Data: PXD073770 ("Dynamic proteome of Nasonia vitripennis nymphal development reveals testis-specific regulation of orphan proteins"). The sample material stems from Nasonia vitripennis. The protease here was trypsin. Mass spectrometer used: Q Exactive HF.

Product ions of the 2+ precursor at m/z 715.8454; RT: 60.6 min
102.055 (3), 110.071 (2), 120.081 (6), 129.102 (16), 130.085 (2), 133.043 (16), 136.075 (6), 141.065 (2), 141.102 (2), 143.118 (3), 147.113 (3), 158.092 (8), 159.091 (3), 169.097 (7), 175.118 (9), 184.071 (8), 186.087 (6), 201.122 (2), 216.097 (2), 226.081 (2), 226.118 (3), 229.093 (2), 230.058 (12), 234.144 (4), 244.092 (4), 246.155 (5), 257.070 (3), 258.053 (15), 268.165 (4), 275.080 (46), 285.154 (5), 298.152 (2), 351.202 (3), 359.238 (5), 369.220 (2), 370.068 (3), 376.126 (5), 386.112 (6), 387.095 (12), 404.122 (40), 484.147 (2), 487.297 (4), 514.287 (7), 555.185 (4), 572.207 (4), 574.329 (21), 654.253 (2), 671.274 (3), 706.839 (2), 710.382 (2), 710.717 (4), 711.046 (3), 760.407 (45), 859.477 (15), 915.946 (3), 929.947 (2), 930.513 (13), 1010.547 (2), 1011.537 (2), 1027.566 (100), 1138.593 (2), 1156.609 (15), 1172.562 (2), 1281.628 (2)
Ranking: {"C[Carbamidomethyl]NEPAVWSQLAR": 0.99}
Modified residues: carbamidomethylation on C1 | Chemical formula: C61H95N19O19S | Share of listed intensity explained: 80% | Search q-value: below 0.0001 | Taxon: Nasonia vitripennis | Observed mass: 1429.676 Da | Residues the ladder does not order: C1-N2
Marked peaks:
1027.57  y9
275.08  b2
760.41  y6
404.12  b3
574.33  y5
133.04  a1
1156.61  y10
859.48  y7
258.05  b2-NH3
930.51  y8
387.10  b3-NH3
175.12  y1
158.09  y1-NH3
169.10  int(PA)
514.29  y9++
386.11  b3-H2O
376.13  a3
246.16  y2
359.24  y3
487.30  y4
555.19  b5-NH3
268.17  int(PAV)
244.09  int(NE)
572.21  b5
102.06  imm E
671.27  b6
257.07  b2-H2O
159.09  imm W
484.15  b4-NH3
216.10  int(SQ)
1138.59  y10-H2O
706.84  precursor-H2O++
141.10  int(PA-CO)
654.25  b6-NH3
1010.55  y9-NH3
226.08  int(NE-H2O)